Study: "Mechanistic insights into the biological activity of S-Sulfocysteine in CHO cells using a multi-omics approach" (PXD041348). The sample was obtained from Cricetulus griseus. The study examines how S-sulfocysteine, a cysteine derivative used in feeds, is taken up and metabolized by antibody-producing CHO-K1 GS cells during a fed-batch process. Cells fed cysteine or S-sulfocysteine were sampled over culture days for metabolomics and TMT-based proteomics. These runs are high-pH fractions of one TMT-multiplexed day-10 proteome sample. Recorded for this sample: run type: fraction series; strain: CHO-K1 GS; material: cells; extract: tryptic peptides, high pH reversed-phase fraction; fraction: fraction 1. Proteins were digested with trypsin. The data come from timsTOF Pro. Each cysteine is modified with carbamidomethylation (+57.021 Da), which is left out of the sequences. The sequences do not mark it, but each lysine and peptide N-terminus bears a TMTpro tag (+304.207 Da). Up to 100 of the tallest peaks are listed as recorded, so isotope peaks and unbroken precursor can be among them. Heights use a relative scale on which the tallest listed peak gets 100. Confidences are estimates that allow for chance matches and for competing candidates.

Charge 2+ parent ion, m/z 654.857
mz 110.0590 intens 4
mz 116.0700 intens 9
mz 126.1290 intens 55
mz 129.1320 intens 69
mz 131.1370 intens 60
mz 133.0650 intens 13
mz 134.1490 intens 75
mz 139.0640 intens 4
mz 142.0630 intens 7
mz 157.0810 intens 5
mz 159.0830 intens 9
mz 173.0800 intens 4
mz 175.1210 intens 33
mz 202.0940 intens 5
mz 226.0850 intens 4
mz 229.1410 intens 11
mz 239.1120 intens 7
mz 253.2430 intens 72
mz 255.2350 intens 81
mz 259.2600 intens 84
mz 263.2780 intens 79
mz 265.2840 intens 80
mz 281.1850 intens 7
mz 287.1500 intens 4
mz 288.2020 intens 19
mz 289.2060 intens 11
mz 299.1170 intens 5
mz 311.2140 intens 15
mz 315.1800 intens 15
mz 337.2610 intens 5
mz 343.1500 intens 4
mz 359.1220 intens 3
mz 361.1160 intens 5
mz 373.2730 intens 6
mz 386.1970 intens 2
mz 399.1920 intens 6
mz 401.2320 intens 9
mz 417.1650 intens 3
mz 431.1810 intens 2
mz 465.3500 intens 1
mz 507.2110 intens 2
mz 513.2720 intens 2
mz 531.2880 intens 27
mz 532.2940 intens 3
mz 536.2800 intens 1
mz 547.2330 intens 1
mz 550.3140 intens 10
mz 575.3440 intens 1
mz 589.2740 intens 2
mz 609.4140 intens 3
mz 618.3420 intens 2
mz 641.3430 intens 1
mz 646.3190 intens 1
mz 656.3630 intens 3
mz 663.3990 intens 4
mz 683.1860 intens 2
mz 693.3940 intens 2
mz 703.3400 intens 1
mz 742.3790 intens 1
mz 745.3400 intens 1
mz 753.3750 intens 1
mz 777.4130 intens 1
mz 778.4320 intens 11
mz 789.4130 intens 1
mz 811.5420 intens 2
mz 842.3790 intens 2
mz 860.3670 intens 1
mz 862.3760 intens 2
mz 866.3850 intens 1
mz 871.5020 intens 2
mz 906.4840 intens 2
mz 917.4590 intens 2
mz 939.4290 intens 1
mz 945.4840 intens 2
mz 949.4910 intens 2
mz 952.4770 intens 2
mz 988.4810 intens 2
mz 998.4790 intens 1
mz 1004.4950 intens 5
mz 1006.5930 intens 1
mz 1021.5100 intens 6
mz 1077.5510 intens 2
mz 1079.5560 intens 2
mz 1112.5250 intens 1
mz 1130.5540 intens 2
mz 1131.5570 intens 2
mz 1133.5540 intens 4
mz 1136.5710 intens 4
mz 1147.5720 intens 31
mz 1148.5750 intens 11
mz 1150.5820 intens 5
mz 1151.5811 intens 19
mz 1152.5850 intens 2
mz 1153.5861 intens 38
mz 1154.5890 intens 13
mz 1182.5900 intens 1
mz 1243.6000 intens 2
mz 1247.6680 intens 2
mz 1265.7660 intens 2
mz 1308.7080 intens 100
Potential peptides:
  SGTLDQDIR (prob. 0.90)
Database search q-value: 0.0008
Fragment assignments: 1308.7080 is p; 134.1490 is reporter; 129.1320 is reporter; 131.1370 is reporter; 126.1290 is reporter; 175.1210 is y1; 531.2880 is y4; 288.2020 is y2; 778.4320 is b5; 550.3140 is b3; 1021.5100 is b7; 1004.4950 is b7-NH3; 663.3990 is b4; 532.2940 is y4 isotope; 917.4590 is y8; 386.1970 is y3-NH3; 906.4840 is b6; 513.2720 is y4-H2O; 742.3790 is y6-NH3; 646.3190 is y5